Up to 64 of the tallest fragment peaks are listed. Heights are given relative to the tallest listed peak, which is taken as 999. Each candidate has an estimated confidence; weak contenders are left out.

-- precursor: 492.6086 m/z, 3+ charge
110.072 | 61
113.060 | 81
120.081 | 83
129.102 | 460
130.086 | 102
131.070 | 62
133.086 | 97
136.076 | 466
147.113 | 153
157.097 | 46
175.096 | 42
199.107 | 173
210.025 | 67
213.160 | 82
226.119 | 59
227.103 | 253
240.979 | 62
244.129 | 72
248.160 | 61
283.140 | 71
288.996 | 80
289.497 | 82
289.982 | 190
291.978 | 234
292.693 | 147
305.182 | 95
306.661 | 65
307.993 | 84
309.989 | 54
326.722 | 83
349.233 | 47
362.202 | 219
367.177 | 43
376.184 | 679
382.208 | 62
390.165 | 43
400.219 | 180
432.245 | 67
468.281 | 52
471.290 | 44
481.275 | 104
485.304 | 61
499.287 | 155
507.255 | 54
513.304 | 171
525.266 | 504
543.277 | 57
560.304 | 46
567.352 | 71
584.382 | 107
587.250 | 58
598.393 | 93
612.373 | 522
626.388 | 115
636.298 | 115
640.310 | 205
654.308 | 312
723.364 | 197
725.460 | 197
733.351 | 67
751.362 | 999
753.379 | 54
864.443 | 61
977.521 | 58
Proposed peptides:
1) VGDKVLLPEYGGTK | almost certain
Modifications: none; Theoretical neutral mass: 1474.8031 Da; Error: +0.6 ppm; Explained intensity: 67%; Backbone bonds with an ion: 11 of 13; Measured neutral mass: 1474.804 Da; Stretches of unproven order: V1-G2, D3-K4
Explained peaks:
a2: 129.102
y1-NH3: 130.086
immonium Y: 136.076
y1: 147.113
b2: 157.097
int(PE-CO): 199.107
int(VL): 213.160
int(PE): 227.103
a3: 244.129
y2: 248.160
y3: 305.182
y4: 362.202
y7-H2O++: 367.177
y7++: 376.184
b4-H2O: 382.208
int(PEY): 390.165
b4: 400.219
a5: 471.290
b5-H2O: 481.275
b5: 499.287
y5-H2O: 507.255
y5: 525.266
b6: 612.373
y6-H2O: 636.298
y6: 654.308
b7: 725.460
y7-H2O: 733.351
y7: 751.362
y8: 864.443
y9: 977.521

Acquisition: Species in the dataset: Homo sapiens and Mus musculus. Digestion: trypsin. MS used: Q Exactive.